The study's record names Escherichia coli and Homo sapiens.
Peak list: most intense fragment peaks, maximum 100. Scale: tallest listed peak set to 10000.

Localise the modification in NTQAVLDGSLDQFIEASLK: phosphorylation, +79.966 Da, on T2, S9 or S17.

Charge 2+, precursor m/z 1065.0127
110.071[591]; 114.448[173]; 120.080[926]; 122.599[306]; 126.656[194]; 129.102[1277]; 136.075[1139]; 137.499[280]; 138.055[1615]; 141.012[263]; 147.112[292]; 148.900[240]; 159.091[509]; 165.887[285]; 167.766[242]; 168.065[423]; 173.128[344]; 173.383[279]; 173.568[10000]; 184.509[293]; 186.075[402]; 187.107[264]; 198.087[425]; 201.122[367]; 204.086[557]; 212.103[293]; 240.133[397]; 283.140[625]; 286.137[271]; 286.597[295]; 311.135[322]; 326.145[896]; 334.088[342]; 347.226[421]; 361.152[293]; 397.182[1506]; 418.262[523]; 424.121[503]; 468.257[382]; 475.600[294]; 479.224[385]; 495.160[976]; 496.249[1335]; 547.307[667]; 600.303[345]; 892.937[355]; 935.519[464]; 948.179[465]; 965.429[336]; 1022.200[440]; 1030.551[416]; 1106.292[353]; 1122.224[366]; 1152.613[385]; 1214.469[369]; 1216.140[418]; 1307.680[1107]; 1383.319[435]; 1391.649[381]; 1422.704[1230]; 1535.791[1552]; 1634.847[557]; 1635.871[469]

Modification site T2, peptide NT[+79.9663]QAVLDGSLDQFIEASLK. Placement on T2 fits y12 at 1307.680, y13 at 1422.704 and y14 at 1535.791; placement on S9 does not. On the basis of y12 at 1307.680, y13 at 1422.704 and y14 at 1535.791, the site that fits is T2, not S17.

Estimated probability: 0.99
Peaks accounted for:
mz,ion
120.080,F immonium
129.102,y1-H2O
147.112,y1
198.087,b2-H3PO4
286.137,int. LDG
326.145,b3-H3PO4
347.226,y3
397.182,b4-H3PO4
418.262,y4
424.121,b3
495.160,b4
496.249,b5-H3PO4
547.307,y5
935.519,y8
1307.680,y12
1422.704,y13
1535.791,y14
1634.847,y15
1635.871,y15 13C